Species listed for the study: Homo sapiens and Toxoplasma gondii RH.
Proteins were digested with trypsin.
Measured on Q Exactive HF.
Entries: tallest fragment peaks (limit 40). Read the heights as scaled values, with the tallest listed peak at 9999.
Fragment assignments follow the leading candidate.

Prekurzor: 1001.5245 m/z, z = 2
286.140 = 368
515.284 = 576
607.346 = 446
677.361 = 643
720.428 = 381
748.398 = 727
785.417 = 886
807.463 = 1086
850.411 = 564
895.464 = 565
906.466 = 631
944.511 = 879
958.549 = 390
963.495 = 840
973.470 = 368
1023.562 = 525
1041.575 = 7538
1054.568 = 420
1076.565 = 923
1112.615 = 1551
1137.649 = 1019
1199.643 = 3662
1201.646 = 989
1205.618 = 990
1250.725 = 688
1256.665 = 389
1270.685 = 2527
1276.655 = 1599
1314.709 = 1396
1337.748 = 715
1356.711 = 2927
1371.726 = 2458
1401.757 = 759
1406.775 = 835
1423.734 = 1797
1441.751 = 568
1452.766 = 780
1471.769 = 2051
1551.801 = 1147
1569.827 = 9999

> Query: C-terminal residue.
Lysine, K.

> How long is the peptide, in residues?
19 residues in total.

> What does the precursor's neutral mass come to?
In daltons, 2001.034, from (m/z − 1.00728) × 2.

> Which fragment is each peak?
286.14 b(3), 607.35 y(5), 677.36 y(13)-H2O++, 720.43 y(6), 785.42 y(15)++, 807.46 y(7), 1023.56 y(9)-H2O, 1041.58 y(9), 1112.62 y(10), 1199.64 y(11), 1270.69 y(12), 1371.73 y(13), 1569.83 y(15)

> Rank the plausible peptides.
EVGFPTTASAPHSILEAFK (secure)